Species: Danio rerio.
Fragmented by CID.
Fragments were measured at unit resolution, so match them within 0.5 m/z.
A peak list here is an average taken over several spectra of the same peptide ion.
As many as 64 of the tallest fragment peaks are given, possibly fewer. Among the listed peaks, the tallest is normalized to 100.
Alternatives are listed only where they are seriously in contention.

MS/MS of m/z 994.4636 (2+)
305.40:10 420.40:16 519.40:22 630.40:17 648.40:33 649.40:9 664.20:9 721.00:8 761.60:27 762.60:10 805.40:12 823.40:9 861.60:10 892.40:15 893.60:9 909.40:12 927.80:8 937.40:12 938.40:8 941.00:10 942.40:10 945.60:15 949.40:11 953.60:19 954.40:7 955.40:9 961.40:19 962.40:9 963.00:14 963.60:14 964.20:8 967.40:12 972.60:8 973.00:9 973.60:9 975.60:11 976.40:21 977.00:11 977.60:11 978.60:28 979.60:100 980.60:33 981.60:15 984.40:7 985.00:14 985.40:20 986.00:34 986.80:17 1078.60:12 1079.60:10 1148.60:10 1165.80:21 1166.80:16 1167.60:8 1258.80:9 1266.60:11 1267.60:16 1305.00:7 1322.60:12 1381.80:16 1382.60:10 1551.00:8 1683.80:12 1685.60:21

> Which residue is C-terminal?
Lysine, i.e. K.

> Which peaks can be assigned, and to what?
305.40: y3 +TGK
420.40: y4 +D
519.40: y5 +V
648.40: y6 +E
761.60: y7 +I
979.60: y9 +SM
1165.80: y11 +SV
1266.60: y12 +T
1381.80: y13 +D
823.40: b8
1683.80: b16
630.40: y6-H2O
1148.60: y11-NH3
805.40: b8-H2O
1322.60: b13-H2O
892.40: y8 or b9-H2O
1078.60: y10 or b11-H2O
985.40: parent-H2O²⁺
649.40: y6 M+1
762.60: y7 M+1
980.60: y9 M+1
1166.80: y11 M+1

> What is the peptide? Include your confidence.
1. LGTSTM(ox)DTSVSMIEVDTGK [0.99]

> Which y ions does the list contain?
y3, y4, y5, y6, y7, y9, y11, y12 and y13.

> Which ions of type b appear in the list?
b8 and b16.

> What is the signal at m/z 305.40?
Peak m/z 305.40 -> y3: the last 3 residues (TGK), charge 1+.